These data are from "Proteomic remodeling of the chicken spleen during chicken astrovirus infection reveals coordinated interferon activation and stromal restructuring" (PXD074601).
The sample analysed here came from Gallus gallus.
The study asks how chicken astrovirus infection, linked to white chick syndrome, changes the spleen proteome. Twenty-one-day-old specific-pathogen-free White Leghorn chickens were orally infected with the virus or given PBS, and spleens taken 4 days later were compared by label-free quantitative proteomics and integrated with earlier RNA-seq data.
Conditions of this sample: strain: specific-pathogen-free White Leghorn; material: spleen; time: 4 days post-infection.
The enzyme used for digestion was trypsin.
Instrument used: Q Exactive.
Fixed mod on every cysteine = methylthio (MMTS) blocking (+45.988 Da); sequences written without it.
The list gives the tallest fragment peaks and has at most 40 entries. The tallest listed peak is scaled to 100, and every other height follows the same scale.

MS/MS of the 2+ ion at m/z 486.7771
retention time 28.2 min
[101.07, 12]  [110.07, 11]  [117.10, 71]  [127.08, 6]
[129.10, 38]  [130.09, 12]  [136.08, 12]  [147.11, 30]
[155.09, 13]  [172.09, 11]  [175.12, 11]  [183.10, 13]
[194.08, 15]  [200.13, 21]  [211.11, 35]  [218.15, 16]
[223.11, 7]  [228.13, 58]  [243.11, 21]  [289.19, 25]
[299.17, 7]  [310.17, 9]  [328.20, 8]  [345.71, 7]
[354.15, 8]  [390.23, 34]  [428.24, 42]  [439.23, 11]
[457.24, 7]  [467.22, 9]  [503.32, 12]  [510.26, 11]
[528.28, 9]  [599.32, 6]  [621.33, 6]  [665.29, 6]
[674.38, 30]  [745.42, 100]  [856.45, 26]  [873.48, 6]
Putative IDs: {"VQAGNITAAK": "99%"}
Chemical formula: C41H73N13O14
Theoretical neutral mass: 971.5400 Da
Intensity explained: 57%
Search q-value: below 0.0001
Protein match: T-complex protein 1 subunit gamma (CCT3, A0A8V1ACX6)
Position in protein: 22-31
Precursor neutral mass: 971.540 Da
Residues the ladder does not order: G4-N5
Explained peaks:
[101.07, 12](?)  [110.07, 11](?)  [117.10, 71](?)  [127.08, 6](?)
[129.10, 38](?)  [130.09, 12](y1-NH3)  [136.08, 12](?)  [147.11, 30](y1)
[155.09, 13](?)  [172.09, 11](?)  [175.12, 11](?)  [183.10, 13](?)
[194.08, 15](?)  [200.13, 21](?)  [211.11, 35](b2-NH3)  [218.15, 16](y2)
[223.11, 7](?)  [228.13, 58](b2)  [243.11, 21](internal-AGN)  [289.19, 25](y3)
[299.17, 7](?)  [310.17, 9](?)  [328.20, 8](?)  [345.71, 7](?)
[354.15, 8](?)  [390.23, 34](y4)  [428.24, 42](y9-H2O^2)  [439.23, 11](?)
[457.24, 7](?)  [467.22, 9](?)  [503.32, 12](y5)  [510.26, 11](?)
[528.28, 9](?)  [599.32, 6](?)  [621.33, 6](?)  [665.29, 6](?)
[674.38, 30](y7)  [745.42, 100](y8)  [856.45, 26](y9-NH3)  [873.48, 6](y9)